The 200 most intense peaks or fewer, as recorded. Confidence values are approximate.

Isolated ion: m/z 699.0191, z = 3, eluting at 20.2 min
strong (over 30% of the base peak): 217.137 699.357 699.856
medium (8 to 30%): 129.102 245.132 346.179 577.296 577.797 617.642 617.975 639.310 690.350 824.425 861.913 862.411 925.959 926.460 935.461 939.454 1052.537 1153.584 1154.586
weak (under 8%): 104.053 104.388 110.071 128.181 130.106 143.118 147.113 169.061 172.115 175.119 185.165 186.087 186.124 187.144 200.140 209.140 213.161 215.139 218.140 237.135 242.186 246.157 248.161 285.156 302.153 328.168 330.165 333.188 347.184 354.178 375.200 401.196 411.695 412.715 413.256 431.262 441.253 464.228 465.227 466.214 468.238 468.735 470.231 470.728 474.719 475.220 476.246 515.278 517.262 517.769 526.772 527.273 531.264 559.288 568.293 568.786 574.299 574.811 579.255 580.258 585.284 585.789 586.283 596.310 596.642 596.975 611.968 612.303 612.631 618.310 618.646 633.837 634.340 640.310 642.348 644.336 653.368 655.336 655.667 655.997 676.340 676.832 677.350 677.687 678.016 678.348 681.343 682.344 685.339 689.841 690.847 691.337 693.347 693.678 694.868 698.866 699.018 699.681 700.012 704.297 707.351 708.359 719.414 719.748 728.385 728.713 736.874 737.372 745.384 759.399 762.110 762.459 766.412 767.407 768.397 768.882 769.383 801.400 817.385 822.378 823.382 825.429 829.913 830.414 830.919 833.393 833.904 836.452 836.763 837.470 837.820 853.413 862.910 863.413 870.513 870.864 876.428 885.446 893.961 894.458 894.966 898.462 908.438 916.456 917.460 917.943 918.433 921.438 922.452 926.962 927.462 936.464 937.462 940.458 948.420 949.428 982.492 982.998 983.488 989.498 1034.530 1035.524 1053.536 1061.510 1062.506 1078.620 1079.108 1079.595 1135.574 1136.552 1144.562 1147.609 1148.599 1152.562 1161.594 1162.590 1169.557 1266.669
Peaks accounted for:
175.119 y1
246.157 y2
333.188 y3
464.228 y4
579.255 y5
707.351 y6
354.178 y6++
822.378 y7
411.695 y7++
935.461 y8
468.238 y8++
1034.530 y9
517.769 y9++
1147.609 y10
676.340 y12++
768.882 y14++
833.393 y15++
861.913 y16++
925.959 y17++
617.642 y17+++
982.492 y18++
655.336 y18+++
245.132 b2
559.288 b5
801.400 b8
401.196 b8++
948.420 b9
474.719 b9++
1061.510 b10
531.264 b10++
917.460 y8-H2O
918.433 y8-NH3
639.310 y11-NH3++
644.336 y12-CH4SO++
829.913 y16-CH4SO++
893.961 y17-CH4SO++
217.137 a2
677.687 precursor-CH4SO+++
693.347 precursor-NH3+++
699.018 precursor+++
104.053 imm M
218.140 a2 13C
465.227 y4 13C
468.735 y8++ 13C
475.220 b9++ 13C
580.258 y5 13C
617.975 y17+++ 13C
618.310 y17+++ 13C2
618.646 y17+++ 13C3
655.667 y18+++ 13C
655.997 y18+++ 13C2
678.016 precursor-CH4SO+++ 13C
678.348 precursor-CH4SO+++ 13C2
693.678 precursor-NH3+++ 13C
708.359 y6 13C
769.383 y14++ 13C
823.382 y7 13C
830.414 y16-CH4SO++ 13C
830.919 y16-CH4SO++ 13C2
862.411 y16++ 13C
862.910 y16++ 13C2
863.413 y16++ 13C3
894.458 y17-CH4SO++ 13C
894.966 y17-CH4SO++ 13C2
926.460 y17++ 13C
926.962 y17++ 13C2
927.462 y17++ 13C3
936.464 y8 13C
937.462 y8 13C2
949.428 b9 13C
982.998 y18++ 13C
1035.524 y9 13C
1062.506 b10 13C
Best hit: MIKGEGQGM[+15.9949]LVLDKDMSAR [99%]
Mods: oxidation on M9
Theoretical neutral mass: 2094.0272 Da
Error: +4.0 ppm
Explained intensity: 35%
Protein: Ferritin (Amuc_1703, B2UM77)
Precursor neutral mass: 2094.035 Da
Order not fixed by the main ion series: G6-Q7

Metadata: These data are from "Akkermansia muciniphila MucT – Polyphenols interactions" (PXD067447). This sample is of Akkermansia muciniphila ATCC BAA-835 origin. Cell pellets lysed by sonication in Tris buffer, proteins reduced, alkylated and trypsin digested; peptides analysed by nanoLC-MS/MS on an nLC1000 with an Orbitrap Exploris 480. Sample conditions: strain: MucT (ATCC BAA-835); material: cells; medium: basal medium; treatment: vehicle control; time: 21 h. Digestion: trypsin. Note that the data were acquired on Orbitrap Exploris 480 with HCD fragmentation.